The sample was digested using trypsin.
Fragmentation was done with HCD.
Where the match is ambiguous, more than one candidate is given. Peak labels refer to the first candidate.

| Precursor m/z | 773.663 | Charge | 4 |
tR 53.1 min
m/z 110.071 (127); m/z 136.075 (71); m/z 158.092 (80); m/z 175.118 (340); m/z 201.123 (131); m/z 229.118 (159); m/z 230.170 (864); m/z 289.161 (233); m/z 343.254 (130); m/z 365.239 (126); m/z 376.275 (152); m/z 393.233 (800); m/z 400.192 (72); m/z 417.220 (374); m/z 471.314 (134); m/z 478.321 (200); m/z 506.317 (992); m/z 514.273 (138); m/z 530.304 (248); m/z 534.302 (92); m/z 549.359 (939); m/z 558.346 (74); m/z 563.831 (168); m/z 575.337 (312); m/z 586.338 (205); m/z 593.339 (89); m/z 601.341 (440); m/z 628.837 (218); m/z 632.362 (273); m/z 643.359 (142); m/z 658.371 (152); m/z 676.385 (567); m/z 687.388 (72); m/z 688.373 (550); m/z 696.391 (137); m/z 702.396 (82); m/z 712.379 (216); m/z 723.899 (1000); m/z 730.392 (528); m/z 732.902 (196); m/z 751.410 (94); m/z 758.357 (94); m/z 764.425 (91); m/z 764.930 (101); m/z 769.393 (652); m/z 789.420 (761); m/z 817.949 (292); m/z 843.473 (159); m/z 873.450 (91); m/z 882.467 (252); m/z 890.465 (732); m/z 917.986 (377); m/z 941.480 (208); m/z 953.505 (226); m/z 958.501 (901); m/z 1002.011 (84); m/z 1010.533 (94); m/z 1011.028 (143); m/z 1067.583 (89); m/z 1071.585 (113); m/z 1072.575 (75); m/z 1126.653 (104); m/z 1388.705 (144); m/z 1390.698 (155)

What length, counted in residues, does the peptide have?
Residues: 26.

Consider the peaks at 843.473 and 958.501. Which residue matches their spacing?
The observed gap, 115.028, agrees with the residue mass of aspartate (D), 115.027.

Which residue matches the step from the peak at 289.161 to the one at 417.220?
The residue mass of glutamine (Q) is 128.059, which matches the gap of 128.059.

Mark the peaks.
y1 at 175.118; y3 at 289.161; y4 at 417.220; y5 at 514.273; y8 at 769.393; y9 at 1126.653; y9^2 at 563.831; y10^2 at 632.362; y11^2 at 696.391; y14^2 at 817.949; y15^2 at 882.467; y16^2 at 917.986; y17^2 at 953.505; y18^2 at 1011.028; b1 at 343.254; b2 at 471.314; b3 at 586.338; b4 at 643.359; b5 at 730.392; b6 at 843.473; b7 at 958.501; b8 at 1071.585; y1-NH3 at 158.092; y4-NH3 at 400.192; y11-H2O^2 at 687.388; y18-H2O^2 at 1002.011; b5-H2O at 712.379; b7-NH3 at 941.480; a3 at 558.346; a5 at 702.396; H immonium at 110.071; intact tag at 230.170

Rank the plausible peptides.
(tmt)-IQDGSLDLDAAESGVQHK(tmt)PSAPQGGR 90%